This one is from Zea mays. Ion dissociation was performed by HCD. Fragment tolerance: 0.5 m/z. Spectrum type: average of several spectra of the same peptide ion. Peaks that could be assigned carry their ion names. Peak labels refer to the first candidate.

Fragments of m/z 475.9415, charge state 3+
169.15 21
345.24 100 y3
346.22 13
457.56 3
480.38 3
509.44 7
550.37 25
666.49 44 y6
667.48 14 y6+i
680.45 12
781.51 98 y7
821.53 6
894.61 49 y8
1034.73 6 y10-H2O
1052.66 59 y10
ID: FIISALDALHPTK
Probability: 90%
Modified residues: none
Share of listed intensity explained: 80%
Backbone bonds with an ion: 5 of 12
Residues the ladder does not order: F1-I3, S4-A5, A8-H10, P11-K13